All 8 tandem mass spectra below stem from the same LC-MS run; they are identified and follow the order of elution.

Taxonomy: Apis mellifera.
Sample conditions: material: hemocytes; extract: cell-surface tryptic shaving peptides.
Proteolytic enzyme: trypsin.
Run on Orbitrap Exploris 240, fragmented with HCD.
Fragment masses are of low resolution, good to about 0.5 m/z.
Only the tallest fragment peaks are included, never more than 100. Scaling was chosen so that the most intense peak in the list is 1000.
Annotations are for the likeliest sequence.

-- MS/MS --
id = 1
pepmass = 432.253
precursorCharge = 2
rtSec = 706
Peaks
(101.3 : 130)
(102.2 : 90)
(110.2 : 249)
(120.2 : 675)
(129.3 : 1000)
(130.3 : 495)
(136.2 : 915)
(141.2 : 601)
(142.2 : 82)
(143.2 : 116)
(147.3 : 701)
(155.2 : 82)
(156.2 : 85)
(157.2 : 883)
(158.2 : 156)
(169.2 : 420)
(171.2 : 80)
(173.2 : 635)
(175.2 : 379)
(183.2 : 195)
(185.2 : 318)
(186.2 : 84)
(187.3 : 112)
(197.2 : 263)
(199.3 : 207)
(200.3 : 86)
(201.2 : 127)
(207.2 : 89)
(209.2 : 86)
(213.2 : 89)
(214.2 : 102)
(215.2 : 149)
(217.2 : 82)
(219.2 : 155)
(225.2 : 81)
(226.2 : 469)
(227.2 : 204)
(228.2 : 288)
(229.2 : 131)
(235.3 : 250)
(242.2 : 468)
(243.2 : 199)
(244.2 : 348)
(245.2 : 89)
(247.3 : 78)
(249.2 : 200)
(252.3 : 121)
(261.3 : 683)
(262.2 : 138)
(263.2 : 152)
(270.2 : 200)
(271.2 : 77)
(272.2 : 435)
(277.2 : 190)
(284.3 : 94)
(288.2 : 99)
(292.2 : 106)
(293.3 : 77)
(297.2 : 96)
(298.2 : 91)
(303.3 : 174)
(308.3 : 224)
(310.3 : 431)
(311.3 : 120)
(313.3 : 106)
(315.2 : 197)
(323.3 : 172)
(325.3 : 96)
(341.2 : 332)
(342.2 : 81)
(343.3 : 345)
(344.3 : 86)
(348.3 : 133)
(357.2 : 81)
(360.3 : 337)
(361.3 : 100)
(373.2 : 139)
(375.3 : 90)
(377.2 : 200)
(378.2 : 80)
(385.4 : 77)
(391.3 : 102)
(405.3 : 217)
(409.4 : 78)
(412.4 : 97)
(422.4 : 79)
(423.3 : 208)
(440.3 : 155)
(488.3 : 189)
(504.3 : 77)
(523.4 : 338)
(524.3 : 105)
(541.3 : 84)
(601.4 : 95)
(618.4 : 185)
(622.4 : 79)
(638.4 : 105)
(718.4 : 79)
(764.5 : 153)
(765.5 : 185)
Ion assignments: 129.3 a2 or y1-H2O, 136.2 imm. Y, 147.3 y1, 157.2 b2, 228.2 b3, 261.3 y2, 323.3 b4-H2O, 341.2 b4, 360.3 y3, 361.3 y3 iso1, 423.3 prec-H2O(2+), 504.3 b5, 523.4 y4, 524.3 y4 iso1, 764.5 y7
Best hit: VGAIYVNK [near certain, 99%]
Theoretical neutral mass: 862.4913 Da | Intensity explained: 29% | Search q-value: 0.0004

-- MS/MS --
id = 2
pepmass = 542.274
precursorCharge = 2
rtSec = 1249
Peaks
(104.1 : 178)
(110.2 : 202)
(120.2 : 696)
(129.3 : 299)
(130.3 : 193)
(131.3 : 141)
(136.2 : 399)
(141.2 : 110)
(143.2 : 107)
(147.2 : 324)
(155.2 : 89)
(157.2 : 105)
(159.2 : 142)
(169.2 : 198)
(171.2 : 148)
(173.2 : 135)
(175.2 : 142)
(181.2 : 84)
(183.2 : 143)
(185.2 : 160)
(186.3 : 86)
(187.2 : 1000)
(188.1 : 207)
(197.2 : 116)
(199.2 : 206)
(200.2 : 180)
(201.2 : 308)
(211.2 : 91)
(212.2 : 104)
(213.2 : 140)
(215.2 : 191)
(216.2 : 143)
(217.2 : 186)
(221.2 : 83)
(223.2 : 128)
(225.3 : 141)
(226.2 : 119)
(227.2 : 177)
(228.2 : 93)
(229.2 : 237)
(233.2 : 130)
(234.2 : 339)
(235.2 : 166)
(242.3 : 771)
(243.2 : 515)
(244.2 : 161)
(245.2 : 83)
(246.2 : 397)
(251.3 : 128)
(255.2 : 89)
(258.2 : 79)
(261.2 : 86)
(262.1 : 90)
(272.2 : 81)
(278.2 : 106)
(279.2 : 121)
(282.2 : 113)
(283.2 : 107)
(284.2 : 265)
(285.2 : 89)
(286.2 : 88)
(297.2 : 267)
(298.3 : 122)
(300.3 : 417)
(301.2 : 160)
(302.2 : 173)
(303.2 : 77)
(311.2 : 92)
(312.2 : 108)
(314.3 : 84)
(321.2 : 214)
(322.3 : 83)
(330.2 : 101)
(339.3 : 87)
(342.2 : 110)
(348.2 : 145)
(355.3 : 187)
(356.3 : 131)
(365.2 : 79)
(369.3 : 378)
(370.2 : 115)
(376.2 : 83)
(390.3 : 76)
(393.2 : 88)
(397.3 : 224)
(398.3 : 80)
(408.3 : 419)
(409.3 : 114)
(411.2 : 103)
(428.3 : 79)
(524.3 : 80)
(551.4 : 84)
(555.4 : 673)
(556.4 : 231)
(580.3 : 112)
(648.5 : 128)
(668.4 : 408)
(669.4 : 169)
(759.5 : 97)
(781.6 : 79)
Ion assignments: 120.2 imm. F, 147.2 y1, 159.2 a2, 169.2 b2-H2O, 187.2 b2, 217.2 y2-NH3, 234.2 y2, 284.2 b3-H2O, 302.2 b3, 321.2 y3, 390.3 y4-H2O, 397.3 b4-H2O, 398.3 b4-H2O iso1, 408.3 y4, 409.3 y4 iso1, 555.4 y5, 556.4 y5 iso1, 668.4 y6, 669.4 y6 iso1, 781.6 y7
Best hit: EGDLLFSSSK isolated at M+1 [near certain, 99%]
Theoretical neutral mass: 1081.5292 Da | Intensity explained: 33% | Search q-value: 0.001

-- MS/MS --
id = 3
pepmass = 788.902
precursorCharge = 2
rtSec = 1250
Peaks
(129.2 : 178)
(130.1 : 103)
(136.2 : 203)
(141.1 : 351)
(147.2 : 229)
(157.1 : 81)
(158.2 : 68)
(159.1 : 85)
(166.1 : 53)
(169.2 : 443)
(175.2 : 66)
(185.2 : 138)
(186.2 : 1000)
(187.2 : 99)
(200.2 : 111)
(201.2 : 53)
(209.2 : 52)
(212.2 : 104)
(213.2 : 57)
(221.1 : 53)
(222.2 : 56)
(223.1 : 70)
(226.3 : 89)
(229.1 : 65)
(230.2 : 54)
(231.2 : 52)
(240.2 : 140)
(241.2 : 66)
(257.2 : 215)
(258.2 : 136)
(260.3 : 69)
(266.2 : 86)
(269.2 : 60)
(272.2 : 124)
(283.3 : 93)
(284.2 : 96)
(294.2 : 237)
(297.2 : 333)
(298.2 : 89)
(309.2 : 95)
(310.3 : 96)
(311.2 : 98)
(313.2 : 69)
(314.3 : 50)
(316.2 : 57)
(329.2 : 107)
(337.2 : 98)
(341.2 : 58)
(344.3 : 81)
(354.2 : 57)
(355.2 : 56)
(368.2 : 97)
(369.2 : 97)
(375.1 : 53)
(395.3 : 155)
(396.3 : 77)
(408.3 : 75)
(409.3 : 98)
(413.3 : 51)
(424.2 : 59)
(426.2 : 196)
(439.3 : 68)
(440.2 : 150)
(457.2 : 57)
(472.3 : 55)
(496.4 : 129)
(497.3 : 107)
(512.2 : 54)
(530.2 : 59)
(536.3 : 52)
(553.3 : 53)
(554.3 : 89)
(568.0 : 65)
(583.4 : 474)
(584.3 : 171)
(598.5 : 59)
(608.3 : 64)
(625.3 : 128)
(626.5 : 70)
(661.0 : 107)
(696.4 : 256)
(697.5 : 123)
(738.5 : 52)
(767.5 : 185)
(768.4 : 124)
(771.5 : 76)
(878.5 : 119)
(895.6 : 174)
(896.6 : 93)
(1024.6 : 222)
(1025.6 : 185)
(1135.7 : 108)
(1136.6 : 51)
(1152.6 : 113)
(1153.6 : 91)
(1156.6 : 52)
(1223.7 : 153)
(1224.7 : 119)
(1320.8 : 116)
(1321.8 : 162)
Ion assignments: 129.2 y1-H2O, 147.2 y1, 169.2 b2-NH3, 186.2 b2, 229.1 a3, 240.2 b3-NH3, 257.2 b3, 294.2 y2, 337.2 b4-NH3, 354.2 b4, 395.3 y3, 408.3 b5-NH3, 496.4 y4, 536.3 b6-NH3, 553.3 b6, 583.4 y5, 584.3 y5 iso1, 661.0 y12(2+), 696.4 y6, 697.5 y6 iso1, 767.5 y7, 878.5 y8-NH3, 895.6 y8, 896.6 y8 iso1, 1024.6 y9, 1025.6 y9 iso1, 1152.6 y10, 1153.6 y10 iso1, 1223.7 y11, 1224.7 y11 iso1, 1320.8 y12
Best hit: ANAPAQEQAISTTFK [near certain, 99%]
Theoretical neutral mass: 1575.7893 Da | Intensity explained: 48% | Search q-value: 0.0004

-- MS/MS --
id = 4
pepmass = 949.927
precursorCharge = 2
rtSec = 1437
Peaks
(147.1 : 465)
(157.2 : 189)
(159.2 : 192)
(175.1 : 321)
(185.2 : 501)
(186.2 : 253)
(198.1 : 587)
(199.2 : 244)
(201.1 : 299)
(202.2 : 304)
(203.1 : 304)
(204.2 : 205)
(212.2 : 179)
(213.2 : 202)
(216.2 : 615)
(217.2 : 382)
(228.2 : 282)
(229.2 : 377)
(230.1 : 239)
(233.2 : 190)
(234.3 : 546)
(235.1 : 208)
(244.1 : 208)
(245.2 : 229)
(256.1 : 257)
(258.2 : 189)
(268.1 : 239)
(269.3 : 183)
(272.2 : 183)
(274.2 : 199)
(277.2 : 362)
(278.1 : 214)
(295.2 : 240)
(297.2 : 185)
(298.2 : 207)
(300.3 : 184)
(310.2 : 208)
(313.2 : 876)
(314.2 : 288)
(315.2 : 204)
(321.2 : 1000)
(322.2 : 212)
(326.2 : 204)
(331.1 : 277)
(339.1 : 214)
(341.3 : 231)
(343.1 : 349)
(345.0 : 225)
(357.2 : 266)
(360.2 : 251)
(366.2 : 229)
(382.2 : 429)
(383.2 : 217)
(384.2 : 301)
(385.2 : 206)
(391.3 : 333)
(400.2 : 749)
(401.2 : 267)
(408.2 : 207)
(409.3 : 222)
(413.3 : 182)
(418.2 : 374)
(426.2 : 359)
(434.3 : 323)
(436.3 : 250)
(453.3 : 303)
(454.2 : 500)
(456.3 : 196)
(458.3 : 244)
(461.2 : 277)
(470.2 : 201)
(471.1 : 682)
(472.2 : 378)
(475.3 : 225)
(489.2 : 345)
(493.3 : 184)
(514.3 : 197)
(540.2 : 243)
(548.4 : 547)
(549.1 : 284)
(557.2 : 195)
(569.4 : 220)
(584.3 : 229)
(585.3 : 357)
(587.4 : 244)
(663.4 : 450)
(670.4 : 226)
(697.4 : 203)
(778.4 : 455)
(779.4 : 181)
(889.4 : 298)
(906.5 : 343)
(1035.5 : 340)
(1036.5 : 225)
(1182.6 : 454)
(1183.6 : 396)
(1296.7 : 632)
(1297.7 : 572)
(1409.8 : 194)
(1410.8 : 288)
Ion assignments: 147.1 y1, 175.1 a2, 185.2 b2-H2O, 203.1 b2, 234.3 y2, 313.2 b3-H2O, 321.2 y3, 331.1 b3, 400.2 b4-H2O, 418.2 b4, 434.3 y4, 461.2 a5, 471.1 b5-H2O, 489.2 b5, 548.4 y5, 584.3 b6-H2O, 585.3 b6-NH3, 663.4 y6, 778.4 y7, 779.4 y7 iso1, 889.4 y8-NH3, 906.5 y8, 1035.5 y9, 1036.5 y9 iso1, 1182.6 y10, 1183.6 y10 iso1, 1296.7 y11, 1297.7 y11 iso1, 1409.8 y12
Best hit: DSQSAINFEQDDNLSSK isolated at M+1 [near certain, 99%]
Theoretical neutral mass: 1896.8337 Da | Intensity explained: 41% | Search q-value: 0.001

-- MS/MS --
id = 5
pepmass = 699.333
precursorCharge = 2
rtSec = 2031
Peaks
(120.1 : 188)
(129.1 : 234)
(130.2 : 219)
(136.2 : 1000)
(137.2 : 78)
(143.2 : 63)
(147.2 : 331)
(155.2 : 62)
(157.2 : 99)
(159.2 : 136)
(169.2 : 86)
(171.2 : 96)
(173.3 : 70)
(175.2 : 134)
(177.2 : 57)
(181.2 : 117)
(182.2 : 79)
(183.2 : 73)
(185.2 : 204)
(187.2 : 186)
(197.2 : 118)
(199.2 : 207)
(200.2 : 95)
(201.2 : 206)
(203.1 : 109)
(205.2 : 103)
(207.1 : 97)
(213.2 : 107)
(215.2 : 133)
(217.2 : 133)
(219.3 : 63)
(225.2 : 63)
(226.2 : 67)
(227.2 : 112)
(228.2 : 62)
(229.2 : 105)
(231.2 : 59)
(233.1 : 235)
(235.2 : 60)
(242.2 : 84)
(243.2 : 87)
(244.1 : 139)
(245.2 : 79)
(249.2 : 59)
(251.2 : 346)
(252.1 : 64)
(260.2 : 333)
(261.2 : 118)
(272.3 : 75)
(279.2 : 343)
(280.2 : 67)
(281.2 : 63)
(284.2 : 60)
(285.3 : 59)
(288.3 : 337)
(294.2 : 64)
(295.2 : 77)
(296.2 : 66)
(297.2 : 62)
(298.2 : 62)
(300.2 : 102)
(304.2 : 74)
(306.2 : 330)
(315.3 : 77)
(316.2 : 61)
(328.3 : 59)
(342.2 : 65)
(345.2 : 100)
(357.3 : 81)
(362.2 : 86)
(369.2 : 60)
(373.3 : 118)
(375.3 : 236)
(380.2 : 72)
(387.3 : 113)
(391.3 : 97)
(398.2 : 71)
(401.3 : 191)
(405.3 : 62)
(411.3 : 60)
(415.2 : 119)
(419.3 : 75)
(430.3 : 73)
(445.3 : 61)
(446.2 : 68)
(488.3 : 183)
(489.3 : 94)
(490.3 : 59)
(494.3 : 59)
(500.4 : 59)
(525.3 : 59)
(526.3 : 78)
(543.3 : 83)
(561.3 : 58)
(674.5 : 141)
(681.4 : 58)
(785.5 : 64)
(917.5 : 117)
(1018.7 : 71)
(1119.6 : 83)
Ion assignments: 129.1 y1-H2O, 147.2 y1, 159.2 imm. W, 242.2 y2-H2O, 243.2 y2-NH3, 251.2 a2, 260.2 y2, 279.2 b2, 357.3 y3-H2O, 362.2 b3-H2O, 375.3 y3, 380.2 b3, 488.3 y4, 674.5 y5, 785.5 y6-NH3, 917.5 y7, 1018.7 y8, 1119.6 y9
Best hit: YDTTDQWLDIK [near certain, 99%]
Theoretical neutral mass: 1396.6511 Da | Intensity explained: 25% | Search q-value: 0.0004

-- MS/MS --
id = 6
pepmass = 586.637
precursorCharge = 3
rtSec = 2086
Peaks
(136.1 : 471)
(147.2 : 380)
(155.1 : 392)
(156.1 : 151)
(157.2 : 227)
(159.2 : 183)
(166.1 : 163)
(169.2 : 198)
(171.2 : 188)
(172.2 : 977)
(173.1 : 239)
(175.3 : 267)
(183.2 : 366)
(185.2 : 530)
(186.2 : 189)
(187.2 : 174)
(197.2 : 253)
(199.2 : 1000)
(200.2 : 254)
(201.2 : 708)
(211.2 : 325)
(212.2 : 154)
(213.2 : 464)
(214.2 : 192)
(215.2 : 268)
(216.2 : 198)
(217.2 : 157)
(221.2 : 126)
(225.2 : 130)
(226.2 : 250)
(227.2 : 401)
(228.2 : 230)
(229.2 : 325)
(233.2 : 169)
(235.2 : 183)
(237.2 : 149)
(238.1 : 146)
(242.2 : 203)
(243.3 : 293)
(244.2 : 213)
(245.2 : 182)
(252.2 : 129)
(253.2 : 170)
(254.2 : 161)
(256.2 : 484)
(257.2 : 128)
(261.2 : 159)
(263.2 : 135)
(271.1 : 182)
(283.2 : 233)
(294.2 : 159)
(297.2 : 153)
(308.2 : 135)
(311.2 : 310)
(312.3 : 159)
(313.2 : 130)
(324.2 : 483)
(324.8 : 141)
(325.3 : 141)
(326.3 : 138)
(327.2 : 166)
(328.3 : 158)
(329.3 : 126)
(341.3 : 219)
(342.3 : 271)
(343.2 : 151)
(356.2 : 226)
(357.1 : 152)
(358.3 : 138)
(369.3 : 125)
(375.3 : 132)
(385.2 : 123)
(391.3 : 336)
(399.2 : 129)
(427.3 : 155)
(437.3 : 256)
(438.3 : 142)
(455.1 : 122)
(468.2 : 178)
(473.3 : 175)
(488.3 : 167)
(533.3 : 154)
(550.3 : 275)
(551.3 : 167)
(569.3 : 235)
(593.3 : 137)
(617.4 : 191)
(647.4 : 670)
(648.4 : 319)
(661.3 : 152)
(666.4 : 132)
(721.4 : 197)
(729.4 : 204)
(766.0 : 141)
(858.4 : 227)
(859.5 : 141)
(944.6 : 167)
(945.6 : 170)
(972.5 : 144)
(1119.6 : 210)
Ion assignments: 147.2 y1, 155.1 b2-NH3, 172.2 b2, 243.3 a3, 253.2 b3-H2O, 271.1 b3, 294.2 y2, 391.3 y3, 427.3 b5, 666.4 y11(2+), 721.4 y6, 858.4 y7, 859.5 y7 iso1, 972.5 y8, 1119.6 y9
Best hit: GNVGVVLFNHSNEPFK [near certain, 99%]
Theoretical neutral mass: 1756.8897 Da | Intensity explained: 17% | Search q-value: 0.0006

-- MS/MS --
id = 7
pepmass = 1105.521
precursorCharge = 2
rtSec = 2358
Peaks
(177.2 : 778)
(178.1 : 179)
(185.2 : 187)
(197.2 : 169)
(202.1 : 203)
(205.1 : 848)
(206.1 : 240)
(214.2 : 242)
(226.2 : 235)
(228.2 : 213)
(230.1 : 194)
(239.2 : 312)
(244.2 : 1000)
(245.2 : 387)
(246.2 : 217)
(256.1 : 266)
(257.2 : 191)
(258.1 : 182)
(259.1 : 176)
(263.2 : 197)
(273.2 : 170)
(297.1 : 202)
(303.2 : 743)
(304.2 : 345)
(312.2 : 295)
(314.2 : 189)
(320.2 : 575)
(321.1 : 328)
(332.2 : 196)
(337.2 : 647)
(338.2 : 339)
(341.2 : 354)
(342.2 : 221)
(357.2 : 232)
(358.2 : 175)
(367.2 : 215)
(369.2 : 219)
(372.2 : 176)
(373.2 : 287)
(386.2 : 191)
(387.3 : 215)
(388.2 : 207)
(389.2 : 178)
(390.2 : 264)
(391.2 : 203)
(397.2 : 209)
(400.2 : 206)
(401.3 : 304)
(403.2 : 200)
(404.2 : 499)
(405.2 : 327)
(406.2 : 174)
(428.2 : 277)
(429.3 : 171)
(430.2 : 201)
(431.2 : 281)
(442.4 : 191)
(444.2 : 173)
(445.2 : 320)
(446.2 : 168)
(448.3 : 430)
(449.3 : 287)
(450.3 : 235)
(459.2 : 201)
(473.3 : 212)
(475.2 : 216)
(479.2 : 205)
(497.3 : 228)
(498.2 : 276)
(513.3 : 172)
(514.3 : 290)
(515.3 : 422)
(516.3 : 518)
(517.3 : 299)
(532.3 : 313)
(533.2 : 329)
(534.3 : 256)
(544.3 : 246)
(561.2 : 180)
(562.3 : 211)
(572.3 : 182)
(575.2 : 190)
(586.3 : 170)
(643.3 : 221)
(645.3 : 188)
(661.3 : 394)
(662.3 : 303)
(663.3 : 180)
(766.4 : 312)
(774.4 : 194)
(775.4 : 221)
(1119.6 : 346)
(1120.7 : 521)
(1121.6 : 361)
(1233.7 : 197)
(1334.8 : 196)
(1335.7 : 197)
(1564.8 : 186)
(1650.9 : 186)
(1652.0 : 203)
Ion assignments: 177.2 a2, 205.1 b2, 303.2 y2, 320.2 b3, 386.2 y3-H2O, 404.2 y3, 430.2 b4-H2O, 431.2 b4-NH3, 448.3 b4, 514.3 y4-H2O, 515.3 y4-NH3, 532.3 y4, 544.3 b5-NH3, 561.2 b5, 643.3 y5-H2O, 661.3 y5, 774.4 y6, 1119.6 y10, 1650.9 a16
Best hit: GFDQISTQTIGSSNIEQTHF [near certain, 98%]
Theoretical neutral mass: 2209.0287 Da | Intensity explained: 26% | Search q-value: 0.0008

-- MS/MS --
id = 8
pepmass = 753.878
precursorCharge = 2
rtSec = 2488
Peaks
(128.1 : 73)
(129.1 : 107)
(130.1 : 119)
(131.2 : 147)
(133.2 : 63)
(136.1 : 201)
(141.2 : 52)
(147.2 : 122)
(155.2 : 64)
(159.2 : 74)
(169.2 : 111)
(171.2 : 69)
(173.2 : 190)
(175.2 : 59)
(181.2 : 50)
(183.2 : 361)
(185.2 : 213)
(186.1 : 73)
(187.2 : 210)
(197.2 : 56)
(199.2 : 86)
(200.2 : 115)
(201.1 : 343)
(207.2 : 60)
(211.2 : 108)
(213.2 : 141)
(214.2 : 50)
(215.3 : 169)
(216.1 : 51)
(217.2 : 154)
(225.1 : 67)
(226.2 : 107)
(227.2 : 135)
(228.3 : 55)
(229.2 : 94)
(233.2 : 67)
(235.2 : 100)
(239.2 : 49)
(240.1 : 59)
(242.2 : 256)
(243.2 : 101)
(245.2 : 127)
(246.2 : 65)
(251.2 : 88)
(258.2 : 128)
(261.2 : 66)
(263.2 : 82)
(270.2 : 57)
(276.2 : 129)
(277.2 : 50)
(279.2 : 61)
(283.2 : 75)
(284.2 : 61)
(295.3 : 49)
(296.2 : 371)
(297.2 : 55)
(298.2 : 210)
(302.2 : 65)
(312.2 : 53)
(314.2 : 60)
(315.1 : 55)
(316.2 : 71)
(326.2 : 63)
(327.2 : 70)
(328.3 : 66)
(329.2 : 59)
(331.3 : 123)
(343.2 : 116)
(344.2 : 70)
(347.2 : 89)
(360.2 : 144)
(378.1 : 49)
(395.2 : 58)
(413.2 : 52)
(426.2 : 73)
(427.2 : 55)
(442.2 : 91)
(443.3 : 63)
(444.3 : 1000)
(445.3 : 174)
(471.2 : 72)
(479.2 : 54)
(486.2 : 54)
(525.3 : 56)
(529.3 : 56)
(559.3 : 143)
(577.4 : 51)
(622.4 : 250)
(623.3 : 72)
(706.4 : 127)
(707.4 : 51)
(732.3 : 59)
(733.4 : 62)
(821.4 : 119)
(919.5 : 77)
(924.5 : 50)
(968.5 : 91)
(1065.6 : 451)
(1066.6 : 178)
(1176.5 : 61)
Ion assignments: 129.1 y1-H2O, 130.1 y1-NH3, 147.2 y1, 173.2 a2, 183.2 b2-H2O, 201.1 b2, 258.2 y2-H2O, 276.2 y2, 296.2 b3-H2O, 314.2 b3, 347.2 y3, 426.2 y4-H2O, 442.2 b4, 444.3 y4, 445.3 y4 iso1, 559.3 y5, 706.4 y6, 707.4 y6 iso1, 821.4 y7, 968.5 y8, 1065.6 y9, 1066.6 y9 iso1, 1176.5 y10-NH3
Best hit: VTLQPFDFDPAEK [near certain, 99%]
Theoretical neutral mass: 1505.7402 Da | Intensity explained: 40% | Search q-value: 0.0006